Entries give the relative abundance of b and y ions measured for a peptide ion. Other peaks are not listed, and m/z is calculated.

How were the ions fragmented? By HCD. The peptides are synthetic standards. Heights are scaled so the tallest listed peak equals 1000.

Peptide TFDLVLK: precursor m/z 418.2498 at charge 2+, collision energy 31
[147.1128,336] [y1] [249.1234,276] [b2] [260.1969,458] [y2] [359.2653,185] [y3] [364.1503,93] [b3] [367.7260,35] [y6 2+] [472.3493,205] [y4] [477.2344,48] [b4]
[576.3028,7] [b5] [587.3763,1000] [y5] [689.3868,23] [b6] [734.4447,463] [y6]

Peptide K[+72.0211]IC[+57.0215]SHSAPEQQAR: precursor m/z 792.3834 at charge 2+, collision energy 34
[314.2074,300] [b2] [728.3686,846] [y6] [799.4057,424] [y7] [886.4377,1000] [y8] [1023.4966,376] [y9] [1110.5287,414] [y10]

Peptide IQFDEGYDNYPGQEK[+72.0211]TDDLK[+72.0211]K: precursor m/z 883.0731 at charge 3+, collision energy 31
[147.1128,965] [y1] [242.1499,567] [b2] [347.2289,154] [y2] [389.2183,208] [b3] [460.3130,441] [y3] [504.2453,128] [b4] [575.3399,38] [y4] [633.2878,396] [b5]
[653.3303,44] [y10 2+] [690.3093,147] [b6] [690.3668,155] [y5] [701.8566,1000] [y11 2+] [783.3883,235] [y12 2+] [791.4146,644] [y6] [853.3727,22] [b7] [979.4549,78] [y15 2+]
[991.5306,226] [y7] [1082.4425,155] [b9] [1120.5732,130] [y8] [1245.5059,378] [b10] [1248.6318,282] [y9] [1305.6532,633] [y10] [1402.7061,733] [y11]

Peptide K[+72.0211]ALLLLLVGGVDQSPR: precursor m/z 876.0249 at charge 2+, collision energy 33
[175.1190,42] [y1] [272.1605,282] [b2] [359.2037,57] [y3] [385.2445,761] [b3] [487.2623,374] [y4] [498.3286,303] [b4] [602.2892,79] [y5] [611.4127,238] [b5]
[701.3577,33] [y6] [724.4968,175] [b6] [758.3792,240] [y7] [815.4006,1000] [y8] [837.5808,41] [b7] [914.4690,791] [y9] [1027.5531,702] [y10] [1140.6372,732] [y11]
[1253.7212,473] [y12] [1366.8053,234] [y13] [1479.8781,106] [b14] [1479.8893,106] [y14] [1550.9265,26] [y15]

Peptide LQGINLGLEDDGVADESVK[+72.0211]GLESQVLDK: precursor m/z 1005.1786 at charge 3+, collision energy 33
[147.1128,157] [y1] [242.1499,167] [b2] [262.1397,379] [y2] [299.1714,163] [b3] [375.2238,363] [y3] [412.2554,79] [b4] [474.2922,229] [y4] [526.2984,74] [b5]
[594.8271,53] [y10 2+] [602.3508,92] [y5] [639.3824,97] [b6] [689.3828,292] [y6] [696.4039,45] [b7] [809.4880,60] [b8] [818.4254,287] [y7] [931.5095,174] [y8]
[938.5306,53] [b9] [988.5309,1000] [y9] [1188.6471,450] [y10] [1225.6060,180] [b12] [1287.7155,123] [y11] [1324.6743,67] [b13] [1374.7474,92] [y12] [1395.7114,142] [b14]

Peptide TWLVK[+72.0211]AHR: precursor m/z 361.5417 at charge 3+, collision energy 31
[175.1190,327] [y1] [288.1343,266] [b2] [292.1692,243] [y4 2+] [312.1779,214] [y2] [341.7034,432] [y5 2+] [383.2150,471] [y3] [398.2454,602] [y6 2+] [401.2183,35] [b3]
[491.2851,74] [y7 2+] [500.2867,7] [b4] [583.3311,1000] [y4] [682.3995,463] [y5] [795.4835,70] [y6]

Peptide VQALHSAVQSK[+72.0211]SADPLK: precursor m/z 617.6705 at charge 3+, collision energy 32
[147.1128,686] [y1] [228.1343,451] [b2] [260.1969,295] [y2] [272.1605,195] [y5 2+] [299.1714,73] [b3] [318.6768,27] [b6 2+] [354.1954,84] [b7 2+] [357.2496,1000] [y3]
[403.7296,81] [b8 2+] [412.2554,34] [b4] [415.7345,91] [y7 2+] [459.2505,15] [y8 2+] [472.2766,234] [y4] [543.3137,101] [y5] [549.3143,79] [b5] [611.3329,22] [b11 2+]
[630.3457,792] [y6] [636.3464,133] [b6] [690.3675,144] [b13 2+] [707.3835,357] [b7] [720.3781,162] [y13 2+] [747.8810,47] [b14 2+] [806.4519,264] [b8] [812.4387,70] [y15 2+]
[830.4618,293] [y7] [917.4938,578] [y8] [934.5105,72] [b9] [1021.5425,123] [b10] [1045.5524,277] [y9] [1144.6208,98] [y10] [1302.6899,22] [y12] [1308.6907,72] [b12]
[1439.7489,34] [y13]

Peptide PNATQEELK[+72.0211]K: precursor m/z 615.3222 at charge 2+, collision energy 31
[147.1128,604] [y1] [212.1030,1000] [b2] [283.1401,526] [b3] [347.2289,645] [y2] [384.1878,139] [b4] [460.3130,308] [y3] [474.2558,9] [y7 2+] [509.7744,3] [y8 2+]
[512.2463,125] [b5] [542.2695,18] [b9 2+] [566.7958,50] [y9 2+] [589.3555,113] [y4] [641.2889,71] [b6] [718.3981,251] [y5] [770.3315,61] [b7] [846.4567,137] [y6]
[883.4156,199] [b8] [947.5044,488] [y7] [1018.5415,468] [y8] [1132.5845,522] [y9]

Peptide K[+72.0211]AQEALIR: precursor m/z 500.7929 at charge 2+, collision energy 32
[175.1190,637] [y1] [236.6657,6] [y4 2+] [272.1605,380] [b2] [288.2030,173] [y2] [365.2163,32] [y6 2+] [400.2191,254] [b3] [401.2871,134] [y3] [472.3242,322] [y4]
[529.2617,34] [b4] [600.2988,17] [b5] [601.3668,388] [y5] [713.3828,59] [b6] [729.4254,1000] [y6] [800.4625,581] [y7] [826.4669,12] [b7]

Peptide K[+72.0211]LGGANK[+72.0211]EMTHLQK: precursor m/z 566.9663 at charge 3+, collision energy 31
[147.1128,575] [y1] [263.1608,71] [y4 2+] [275.1714,279] [y2] [313.6847,11] [y5 2+] [314.2074,371] [b2] [371.2289,129] [b3] [379.2049,55] [y6 2+] [388.2554,276] [y3]
[407.2269,263] [b7 2+] [428.2504,26] [b4] [443.7262,21] [y7 2+] [471.7482,25] [b8 2+] [499.2875,99] [b5] [525.3143,219] [y4] [537.2684,46] [b9 2+] [543.7842,137] [y8 2+]
[600.8057,223] [y9 2+] [613.3304,290] [b6] [626.3621,325] [y5] [636.3243,52] [y10 2+] [656.3217,70] [b11 2+] [664.8350,197] [y11 2+] [693.3457,1000] [y12 2+] [712.8638,5] [b12 2+]
[749.8878,280] [y13 2+] [757.4025,411] [y6] [813.4465,118] [b7] [886.4451,512] [y7] [942.4891,40] [b8] [1073.5295,2] [b9] [1086.5612,170] [y8] [1174.5773,2] [b10]
[1200.6041,78] [y9] [1271.6412,6] [y10] [1311.6361,9] [b11]

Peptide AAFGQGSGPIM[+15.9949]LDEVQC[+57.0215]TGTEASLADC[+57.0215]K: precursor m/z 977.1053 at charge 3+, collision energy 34
[147.1128,1000] [y1] [290.1499,230] [b3] [475.2299,326] [b5] [886.4418,327] [b10] [1033.4772,467] [b11] [1051.4724,377] [y10]